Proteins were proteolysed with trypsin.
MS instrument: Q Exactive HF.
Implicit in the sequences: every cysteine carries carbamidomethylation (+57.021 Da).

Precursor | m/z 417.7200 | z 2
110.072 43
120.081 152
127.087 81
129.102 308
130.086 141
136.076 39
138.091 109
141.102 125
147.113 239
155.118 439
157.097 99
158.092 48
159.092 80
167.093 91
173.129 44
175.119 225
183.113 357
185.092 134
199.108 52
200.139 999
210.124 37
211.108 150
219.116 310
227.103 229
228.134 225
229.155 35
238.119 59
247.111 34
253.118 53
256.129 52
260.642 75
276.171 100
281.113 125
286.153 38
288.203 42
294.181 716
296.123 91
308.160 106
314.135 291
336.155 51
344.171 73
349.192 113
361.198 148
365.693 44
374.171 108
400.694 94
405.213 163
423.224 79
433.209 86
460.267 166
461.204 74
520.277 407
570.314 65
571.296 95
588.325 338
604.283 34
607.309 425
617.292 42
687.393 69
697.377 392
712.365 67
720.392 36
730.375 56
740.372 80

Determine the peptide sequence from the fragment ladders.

The precursor ion at m/z 417.7200 carries charge 2+, so its neutral mass is 833.425 Da.

y-ion series, C-terminus onward, starting at 19.018 (water plus a proton):
y1 147.113: +128.095 = K
y2 294.181: +147.068 = F
y3 423.224: +129.043 = E
y4 520.277: +97.053 = P
y5 607.309: +87.032 = S
y6 720.392: +113.083 = L/I
What remains between the final y ion and the whole peptide (MH+)? 114.04 = N

Answer: the peptide is NLSPEFK, with calculated mass 833.428 Da. The ladders do not distinguish L from I.

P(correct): 0.99
Peaks accounted for:
120.081	imm. F
129.102	y_1-H2O
130.086	y_1-NH3
147.113	y_1
200.139	a_2
210.124	b_2-H2O
211.108	b_2-NH3
228.134	b_2
260.642	y_4^2
276.171	y_2-H2O
294.181	y_2
296.123	SPE-H2O internal
314.135	SPE internal
374.171	PEF internal
405.213	y_3-H2O
423.224	y_3
461.204	SPEF internal
520.277	y_4
607.309	y_5
720.392	y_6